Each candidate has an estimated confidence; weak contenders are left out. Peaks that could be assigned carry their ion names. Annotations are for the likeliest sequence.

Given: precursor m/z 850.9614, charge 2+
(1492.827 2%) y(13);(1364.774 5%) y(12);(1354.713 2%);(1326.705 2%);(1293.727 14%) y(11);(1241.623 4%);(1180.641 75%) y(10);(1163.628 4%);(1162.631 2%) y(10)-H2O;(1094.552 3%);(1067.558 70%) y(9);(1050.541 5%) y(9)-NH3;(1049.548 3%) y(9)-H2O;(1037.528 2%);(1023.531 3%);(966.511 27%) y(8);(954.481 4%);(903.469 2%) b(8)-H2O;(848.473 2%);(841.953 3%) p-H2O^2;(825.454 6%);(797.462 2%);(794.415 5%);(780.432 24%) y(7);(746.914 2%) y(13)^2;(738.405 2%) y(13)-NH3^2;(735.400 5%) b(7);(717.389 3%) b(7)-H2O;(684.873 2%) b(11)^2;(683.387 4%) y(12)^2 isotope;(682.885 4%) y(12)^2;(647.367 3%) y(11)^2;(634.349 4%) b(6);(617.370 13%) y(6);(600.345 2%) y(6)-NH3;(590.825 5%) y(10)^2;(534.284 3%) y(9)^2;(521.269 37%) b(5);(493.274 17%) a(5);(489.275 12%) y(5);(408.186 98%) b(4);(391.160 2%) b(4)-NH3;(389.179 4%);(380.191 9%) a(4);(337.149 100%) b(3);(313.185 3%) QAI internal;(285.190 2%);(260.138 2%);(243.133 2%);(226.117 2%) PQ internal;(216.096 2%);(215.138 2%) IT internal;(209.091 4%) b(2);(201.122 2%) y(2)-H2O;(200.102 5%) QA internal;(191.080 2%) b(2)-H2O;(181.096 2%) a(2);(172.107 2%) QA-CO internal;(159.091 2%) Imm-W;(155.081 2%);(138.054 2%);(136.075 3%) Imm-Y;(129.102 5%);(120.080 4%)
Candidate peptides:
1) (-17.03)-QPQAIITWYKRGGSL - very strong
Modified residues: cyclisation to pyroglutamate on the N-terminus; Theoretical neutral mass: 1699.9046 Da; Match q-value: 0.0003; From protein: Basement membrane-specific heparan sulfate proteoglycan core protein (HSPG2, P98160); Residues: 2656-2670; Species: Homo sapiens; Order taken from the database: Q1-P2, G12-L15
Likely interfering peptide: TNVPRASVPDGFLSEL, charge 2, m/z 851.44; its peaks: b(2) (216.10); b(8) (825.45); b(10) (1037.53); b(11) (1094.55); b(12) (1241.62); b(13) (1354.71)

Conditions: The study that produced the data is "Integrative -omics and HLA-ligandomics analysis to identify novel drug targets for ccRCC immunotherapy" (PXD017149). Sample origin: Homo sapiens. Sample conditions: material: tumor tissue; clinical group: clear cell renal cell carcinoma; extract: HLA class II peptides (Tü39 and L243 immunoprecipitation). There was no protease digestion in this experiment. The peptide ions were fragmented by HCD; the mass spectrometer was LTQ Orbitrap.